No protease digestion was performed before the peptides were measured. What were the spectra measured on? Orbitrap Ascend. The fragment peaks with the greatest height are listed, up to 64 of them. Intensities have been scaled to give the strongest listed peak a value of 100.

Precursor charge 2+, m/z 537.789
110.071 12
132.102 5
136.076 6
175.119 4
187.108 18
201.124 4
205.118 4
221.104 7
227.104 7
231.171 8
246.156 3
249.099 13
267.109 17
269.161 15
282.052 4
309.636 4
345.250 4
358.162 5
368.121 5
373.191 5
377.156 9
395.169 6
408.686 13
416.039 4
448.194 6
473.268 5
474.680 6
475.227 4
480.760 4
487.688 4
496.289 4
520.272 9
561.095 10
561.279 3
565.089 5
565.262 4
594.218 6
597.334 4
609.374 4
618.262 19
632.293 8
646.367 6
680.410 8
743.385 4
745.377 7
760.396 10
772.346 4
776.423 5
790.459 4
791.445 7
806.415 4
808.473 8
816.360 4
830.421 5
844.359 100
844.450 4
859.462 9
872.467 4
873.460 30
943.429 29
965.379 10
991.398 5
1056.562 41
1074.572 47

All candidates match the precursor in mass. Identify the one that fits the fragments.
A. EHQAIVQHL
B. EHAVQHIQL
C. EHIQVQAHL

Candidate A, EHQAIVQHL. Matching the b and y ions to the spectrum gives 10 for A, 5 for B and 6 for C.

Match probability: 99%
Peaks accounted for: 110.071 -> immonium H | 132.102 -> y1 | 249.099 -> b2-H2O | 267.109 -> b2 | 269.161 -> y2 | 377.156 -> b3-H2O | 395.169 -> b3 | 448.194 -> b4-H2O | 473.268 -> y8(2+) | 496.289 -> y4 | 561.279 -> b5-H2O | 609.374 -> y5 | 680.410 -> y6 | 791.445 -> y7-NH3 | 806.415 -> b7 | 808.473 -> y7 | 1074.572 -> precursor